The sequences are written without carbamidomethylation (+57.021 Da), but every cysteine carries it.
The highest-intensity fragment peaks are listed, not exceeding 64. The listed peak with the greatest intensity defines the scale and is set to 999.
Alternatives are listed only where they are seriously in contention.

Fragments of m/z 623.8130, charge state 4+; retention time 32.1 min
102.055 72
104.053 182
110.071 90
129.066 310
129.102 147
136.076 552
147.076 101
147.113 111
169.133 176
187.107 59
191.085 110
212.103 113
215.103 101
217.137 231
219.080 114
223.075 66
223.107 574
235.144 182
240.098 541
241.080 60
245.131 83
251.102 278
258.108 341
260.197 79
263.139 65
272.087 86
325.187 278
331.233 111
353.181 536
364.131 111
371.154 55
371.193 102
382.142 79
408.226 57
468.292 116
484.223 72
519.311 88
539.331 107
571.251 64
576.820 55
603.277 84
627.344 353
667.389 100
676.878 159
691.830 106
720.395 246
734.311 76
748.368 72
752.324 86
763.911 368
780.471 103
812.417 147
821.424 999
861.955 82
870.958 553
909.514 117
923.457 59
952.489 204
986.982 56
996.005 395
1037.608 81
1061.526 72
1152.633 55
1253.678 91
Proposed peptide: EQIMSYVDSSVTDKELQAHAIK
Reliability: 0.99
Monoisotopic mass: 2491.2265 Da; Mass error: -1.4 ppm; Cleavages seen: 20 of 21; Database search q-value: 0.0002; Source protein: Uncharacterized protein (BN1205_031640, B6KSD2); Species: Toxoplasma gondii; Precursor neutral mass: 2491.223 Da; Order not fixed by the main ion series: E1-Q2
Ions assigned: y15++ (821.424) | int. SY-CO (223.107) | y16++ (870.958) | Y immonium (136.076) | b2-H2O+ (240.098) | b3-H2O+ (353.181) | y18++ (996.005) | y14++ (763.911) | y11++ (627.344) | b2+ (258.108) | int. SY (251.102) | y13++ (720.395) | int. IM-CO (217.137) | y17++ (952.489) | int. YV-CO (235.144) | M immonium (104.053) | y12++ (676.878) | y1-H2O+ (129.102) | y15-H2O++ (812.417) | y8+ (909.514) | y4+ (468.292) | int. MS (219.080) | y1+ (147.113) | y3+ (331.233) | int. MSY-H2O (364.131) | int. MS-CO (191.085) | y5+ (539.331) | y7+ (780.471) | b3+ (371.193) | int. VD (215.103) | y6+ (667.389) | y11+ (1253.678) | H immonium (110.071) | y9++ (519.311) | b6+ (752.324) | int. IM (245.131) | y16-H2O++ (861.955) | y9+ (1037.608) | y2+ (260.197) | int. MSY (382.142) | b6-H2O+ (734.311) | a1+ (102.055) | b4-H2O+ (484.223) | y19++ (1061.526) | int. YV (263.139) | b5-H2O+ (571.251) | b2-NH3+ (241.080) | int. SV (187.107) | y10++ (576.820) | y10+ (1152.633)

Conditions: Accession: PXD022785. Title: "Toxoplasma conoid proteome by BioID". Taxonomy: Toxoplasma gondii RH. Conditions of this sample: strain: RH Δku80 TATi; material: tachyzoites; treatment: biotin; dose: 150 µM; time: 24 h; medium: ED1 medium in human foreskin fibroblasts; extract: streptavidin pulldown. Peptides were generated by digestion with trypsin. Instrument used: Q Exactive.